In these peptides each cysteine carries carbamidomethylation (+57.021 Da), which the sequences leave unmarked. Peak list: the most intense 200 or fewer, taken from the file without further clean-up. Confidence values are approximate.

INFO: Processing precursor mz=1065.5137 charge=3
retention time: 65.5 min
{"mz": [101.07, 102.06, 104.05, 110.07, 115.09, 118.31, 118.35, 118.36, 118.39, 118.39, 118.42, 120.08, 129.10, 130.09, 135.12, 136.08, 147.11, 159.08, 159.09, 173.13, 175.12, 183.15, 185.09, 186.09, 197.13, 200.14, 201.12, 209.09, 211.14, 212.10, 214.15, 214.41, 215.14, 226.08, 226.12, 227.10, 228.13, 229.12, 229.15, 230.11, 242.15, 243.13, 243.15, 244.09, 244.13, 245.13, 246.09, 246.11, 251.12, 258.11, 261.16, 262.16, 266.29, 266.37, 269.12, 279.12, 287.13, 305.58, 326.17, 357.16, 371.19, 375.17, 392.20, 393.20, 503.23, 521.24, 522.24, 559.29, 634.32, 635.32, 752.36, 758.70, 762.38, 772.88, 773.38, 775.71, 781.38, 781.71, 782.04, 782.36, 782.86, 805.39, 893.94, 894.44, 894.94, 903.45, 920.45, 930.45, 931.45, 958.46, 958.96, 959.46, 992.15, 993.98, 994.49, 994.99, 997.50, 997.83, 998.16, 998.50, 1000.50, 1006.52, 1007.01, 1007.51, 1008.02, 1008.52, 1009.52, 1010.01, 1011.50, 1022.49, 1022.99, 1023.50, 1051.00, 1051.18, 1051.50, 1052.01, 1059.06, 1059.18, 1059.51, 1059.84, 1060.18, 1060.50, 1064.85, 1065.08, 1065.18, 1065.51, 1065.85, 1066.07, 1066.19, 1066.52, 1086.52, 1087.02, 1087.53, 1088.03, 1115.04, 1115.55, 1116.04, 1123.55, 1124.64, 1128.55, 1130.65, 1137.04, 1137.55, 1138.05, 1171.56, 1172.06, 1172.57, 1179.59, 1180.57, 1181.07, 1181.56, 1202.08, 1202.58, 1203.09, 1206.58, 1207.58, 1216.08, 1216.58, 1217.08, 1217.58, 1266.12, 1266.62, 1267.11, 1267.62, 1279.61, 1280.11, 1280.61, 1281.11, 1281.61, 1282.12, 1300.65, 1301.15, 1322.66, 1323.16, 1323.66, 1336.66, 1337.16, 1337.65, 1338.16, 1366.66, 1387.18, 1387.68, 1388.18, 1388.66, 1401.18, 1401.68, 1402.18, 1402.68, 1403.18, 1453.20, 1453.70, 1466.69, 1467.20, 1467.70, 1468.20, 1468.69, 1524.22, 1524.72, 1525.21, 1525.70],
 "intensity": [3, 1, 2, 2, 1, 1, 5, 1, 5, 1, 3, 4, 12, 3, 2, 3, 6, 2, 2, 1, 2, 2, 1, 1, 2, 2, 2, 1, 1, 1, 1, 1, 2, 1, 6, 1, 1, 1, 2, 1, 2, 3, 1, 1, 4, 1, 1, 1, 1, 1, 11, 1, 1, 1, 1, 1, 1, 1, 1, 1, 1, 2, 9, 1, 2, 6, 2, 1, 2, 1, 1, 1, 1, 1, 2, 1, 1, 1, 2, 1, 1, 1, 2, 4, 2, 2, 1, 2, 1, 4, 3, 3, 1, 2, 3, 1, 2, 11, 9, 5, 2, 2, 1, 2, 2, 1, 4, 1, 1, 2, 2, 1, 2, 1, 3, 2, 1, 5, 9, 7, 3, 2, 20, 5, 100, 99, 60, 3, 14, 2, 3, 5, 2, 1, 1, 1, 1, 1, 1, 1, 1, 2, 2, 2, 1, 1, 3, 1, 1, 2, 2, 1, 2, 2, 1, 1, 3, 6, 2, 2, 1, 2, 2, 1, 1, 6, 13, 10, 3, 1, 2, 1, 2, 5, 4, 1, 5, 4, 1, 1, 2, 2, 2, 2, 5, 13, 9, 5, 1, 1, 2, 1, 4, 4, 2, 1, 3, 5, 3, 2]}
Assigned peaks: 1065.51 p+++, 1065.85 p+++ 13C, 1066.19 p+++ 13C2, 1280.61 b(24)++ 13C, 129.10 y(1)-H2O+, 261.16 y(2)+, 1281.11 b(24)++ 13C2, 1280.11 b(24)++, 147.11 y(1)+, 1216.58 b(23)++ 13C, 1524.72 b(28)++, 1087.02 b(20)++ 13C, 244.13 y(2)-NH3+, 894.44 b(15)++ 13C, 958.46 b(16)++, 994.49 b(17)++ 13C, 958.96 b(16)++ 13C, 1525.21 b(28)++ 13C, 1216.08 b(23)++, 1086.52 b(20)++, 101.07 Imm-Q, 130.09 y(1)-NH3+, 959.46 b(16)++ 13C2, 1051.50 b(19)++ 13C, 1281.61 b(24)++ 13C3, 1172.57 b(10)+, 893.94 b(15)++, 104.05 Imm-M, 1137.55 b(21)++ 13C, 1051.00 b(19)++, 1052.01 b(19)++ 13C2, 1137.04 b(21)++, 1022.49 b(18)++, 1217.08 b(23)++ 13C2, 993.98 b(17)++, 1388.66 b(12)+, 1087.53 b(20)++ 13C2, 1181.56 b(22)++ 13C2, 1525.70 b(28)++ 13C2, 930.45 b(8)+, 1138.05 b(21)++ 13C2, 894.94 b(15)++ 13C2, 1181.07 b(22)++ 13C, 1217.58 b(23)++ 13C3, 1066.52 p+++ 13C3, 1172.06 b(22)-H2O++ 13C, 1171.56 b(22)-H2O++, 931.45 b(8)+ 13C, 559.29 b(5)+, 102.06 Imm-E, 258.11 int EAG, 212.10 int GAT-H2O, 1088.03 b(20)++ 13C3, 287.13 int SAQ, 994.99 b(17)++ 13C2, 262.16 y(2)+ 13C, 243.15 y(2)-H2O+, 772.88 b(13)++, 186.09 int AGG, 230.11 int GAT, 245.13 y(2)-NH3+ 13C, 269.12 int SAQ-H2O, 1180.57 b(22)++
Possible sequences:
1. SDLSRELEEISERLEEAGGATSAQVEM[Oxidation]NK (confident, 98%)
Chemical formula: C129H216N38O54S
Calculated mass: 3193.5045 Da
Error: +4.6 ppm
Share of listed intensity explained: 45%
Cleavages seen: 17 of 28
From protein: Myosin-8 (Myh8, P13542)
Residues: 1140-1168
Species: Mus musculus
Observed mass: 3193.519 Da
Order not fixed by the main ion series: S1-R5, E6-E8, E9-I10, S11-E12, L14-E15, V25-M27

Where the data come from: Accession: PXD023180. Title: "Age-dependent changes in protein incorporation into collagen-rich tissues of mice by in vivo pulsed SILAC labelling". Biological source: Mus musculus. Conditions of this sample: treatment: pulsed SILAC heavy lysine diet. For digestion, trypsin was used. Dissociation method: HCD.